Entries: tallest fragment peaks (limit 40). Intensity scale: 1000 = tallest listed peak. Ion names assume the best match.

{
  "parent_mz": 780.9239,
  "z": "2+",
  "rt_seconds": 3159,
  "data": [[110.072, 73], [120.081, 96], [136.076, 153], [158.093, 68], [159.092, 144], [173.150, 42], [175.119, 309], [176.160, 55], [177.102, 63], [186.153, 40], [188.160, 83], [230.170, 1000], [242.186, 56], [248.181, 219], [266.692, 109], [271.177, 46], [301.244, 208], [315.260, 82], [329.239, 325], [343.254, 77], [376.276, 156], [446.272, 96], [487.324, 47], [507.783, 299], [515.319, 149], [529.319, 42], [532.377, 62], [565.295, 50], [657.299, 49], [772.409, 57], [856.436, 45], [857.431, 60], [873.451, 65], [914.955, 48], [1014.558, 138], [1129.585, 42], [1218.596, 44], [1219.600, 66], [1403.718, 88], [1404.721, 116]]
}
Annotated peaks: y1 +R 175.12 | y4 +SAL 446.27 | y11 1218.60 | b1 +(+229.16)-L 343.25 | b3 +GE 529.32 | b5 +NE 772.41 | b6 +T 873.45 | y1-NH3 158.09 | y2-NH3 271.18 | a1 315.26 | cleaved tag 230.17
Assignment: (+229.16)-LGENETIESALR, 0.99
PTMs: a TMT 6/10/11-plex tag on the N-terminus | Elemental formula: C63[13C]4H114N17[15N]O24 | Backbone bonds with an ion: 6 of 11 | Protein match: Small ribosomal subunit protein bS21 (rpsU, Q31MB5)

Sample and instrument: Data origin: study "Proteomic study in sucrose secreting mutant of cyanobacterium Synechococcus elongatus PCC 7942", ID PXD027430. Origin (species): Synechococcus elongatus PCC 7942 = FACHB-805. Sample details: strain: PCC 7942. Protein digestion was performed with trypsin. Acquisition instrument: Q Exactive HF.